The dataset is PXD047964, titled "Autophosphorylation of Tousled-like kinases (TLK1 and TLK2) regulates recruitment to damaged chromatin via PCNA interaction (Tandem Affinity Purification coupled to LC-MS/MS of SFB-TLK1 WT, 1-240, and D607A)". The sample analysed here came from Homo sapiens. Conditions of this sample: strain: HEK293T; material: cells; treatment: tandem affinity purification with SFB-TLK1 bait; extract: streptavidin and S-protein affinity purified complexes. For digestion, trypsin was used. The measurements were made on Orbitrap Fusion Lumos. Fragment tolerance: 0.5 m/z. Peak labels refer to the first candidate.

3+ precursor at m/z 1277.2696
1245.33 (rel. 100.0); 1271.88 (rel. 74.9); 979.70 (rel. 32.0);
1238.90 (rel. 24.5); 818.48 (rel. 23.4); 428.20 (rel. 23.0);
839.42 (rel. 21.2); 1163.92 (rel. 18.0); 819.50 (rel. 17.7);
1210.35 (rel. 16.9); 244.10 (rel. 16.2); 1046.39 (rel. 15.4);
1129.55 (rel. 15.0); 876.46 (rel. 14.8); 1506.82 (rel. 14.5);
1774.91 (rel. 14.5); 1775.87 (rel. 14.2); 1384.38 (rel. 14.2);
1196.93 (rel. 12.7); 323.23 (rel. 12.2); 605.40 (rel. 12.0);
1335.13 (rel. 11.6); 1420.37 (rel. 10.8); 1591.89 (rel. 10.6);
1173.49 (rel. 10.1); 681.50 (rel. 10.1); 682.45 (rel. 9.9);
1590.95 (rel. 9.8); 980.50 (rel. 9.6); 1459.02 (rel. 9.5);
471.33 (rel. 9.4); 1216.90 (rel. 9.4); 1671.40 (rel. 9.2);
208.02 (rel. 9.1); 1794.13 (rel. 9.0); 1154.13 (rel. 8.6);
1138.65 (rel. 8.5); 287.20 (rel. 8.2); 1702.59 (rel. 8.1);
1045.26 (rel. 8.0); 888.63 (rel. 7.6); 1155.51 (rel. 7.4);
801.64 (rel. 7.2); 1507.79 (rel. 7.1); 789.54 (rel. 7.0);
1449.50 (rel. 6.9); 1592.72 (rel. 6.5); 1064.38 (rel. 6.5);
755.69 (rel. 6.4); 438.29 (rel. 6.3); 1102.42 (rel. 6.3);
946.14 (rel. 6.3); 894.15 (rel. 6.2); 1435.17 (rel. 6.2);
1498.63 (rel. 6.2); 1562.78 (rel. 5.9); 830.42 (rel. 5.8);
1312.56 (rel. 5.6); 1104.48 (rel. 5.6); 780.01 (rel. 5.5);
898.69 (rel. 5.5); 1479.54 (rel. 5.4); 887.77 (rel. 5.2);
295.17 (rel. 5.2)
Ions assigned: y2 +PK (244.10), y4 +VQ (471.33), y6 +PI (681.50), y7 +H (818.48), y15 (1590.95), y25²⁺ (1335.13), y33³⁺ (1173.49), b4 (428.20), b8 (876.46), b10 +ST (1064.38), b26³⁺ (898.69), b28²⁺ +FG (1449.50), b29²⁺ +D (1506.82), b34²⁺ (1794.13), y32-H3PO4³⁺ (1102.42), b3-H2O (295.17), b10-H2O (1046.39), b32-H2O²⁺ (1671.40), b16²⁺ or y16²⁺ (839.42), b19-H3PO4²⁺ or y19-H3PO4²⁺ (979.70), y17 or b17 (1774.91), y15 M+1 (1591.89)
Peptide candidates: {"SPQN(+0.98)SHSHSTPSSSVRPNS(+79.97)PSPTALAFGDHPIVQPK": "tentative", "SPQNSHSHSTPSSSVRPNS(+79.97)PSPTALAFGDHPIVQPK at M+1": "speculative", "S(+79.97)PQNSHSHSTPSSSVRPNSPSPTALAFGDHPIVQPK at M+1": "speculative"}
Measured neutral mass: 3828.787 Da